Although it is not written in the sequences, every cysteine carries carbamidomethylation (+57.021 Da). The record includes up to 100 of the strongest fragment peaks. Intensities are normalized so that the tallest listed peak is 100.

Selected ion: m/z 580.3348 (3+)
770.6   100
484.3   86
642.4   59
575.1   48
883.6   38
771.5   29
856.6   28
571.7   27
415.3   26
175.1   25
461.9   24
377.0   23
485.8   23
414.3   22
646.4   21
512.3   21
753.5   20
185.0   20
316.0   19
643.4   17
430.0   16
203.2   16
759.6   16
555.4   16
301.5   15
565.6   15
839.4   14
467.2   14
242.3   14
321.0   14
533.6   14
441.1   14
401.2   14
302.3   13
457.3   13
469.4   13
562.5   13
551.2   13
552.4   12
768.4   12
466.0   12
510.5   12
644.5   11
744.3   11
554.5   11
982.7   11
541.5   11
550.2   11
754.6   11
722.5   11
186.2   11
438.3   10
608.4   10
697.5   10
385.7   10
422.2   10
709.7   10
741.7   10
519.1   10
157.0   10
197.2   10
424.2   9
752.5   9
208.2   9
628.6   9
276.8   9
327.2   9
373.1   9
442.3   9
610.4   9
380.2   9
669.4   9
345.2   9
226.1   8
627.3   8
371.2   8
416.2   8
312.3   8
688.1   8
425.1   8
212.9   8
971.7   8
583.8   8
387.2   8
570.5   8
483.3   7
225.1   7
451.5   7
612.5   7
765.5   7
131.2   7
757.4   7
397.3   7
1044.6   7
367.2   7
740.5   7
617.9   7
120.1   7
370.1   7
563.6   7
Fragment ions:
484.3	y4
555.4	y5
642.4	y6
770.6	y7
883.6	y8
982.7	y9
203.2	b2
415.3	b4
757.4	b7
856.6	b8
628.6	b12++
752.5	y7-H2O
753.5	y7-NH3
397.3	b4-H2O
740.5	b7-NH3
583.8	b11-H2O++
175.1	y1 or a2
416.2	b4 isotope
754.6	y7-NH3 isotope
771.5	y7 isotope
Top hit: MAIVLDNVIQSAPVIR [almost certain]
Formula: C77H135N21O22S | Monoisotopic mass: 1737.9811 Da | Backbone bonds with an ion: 8 of 15 | Taxon: Methylorubrum extorquens | Observed mass: 1737.983 Da

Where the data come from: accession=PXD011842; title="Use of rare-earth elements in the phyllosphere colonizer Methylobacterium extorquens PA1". Organism(s): Methylorubrum extorquens PA1. Sample details: strain: PA1; material: bacterial cells; setting: in planta (Arabidopsis thaliana phyllosphere). The protease used was trypsin. Note that the data were acquired on Orbitrap Fusion with HCD fragmentation. Fragment tolerance: 0.5 m/z.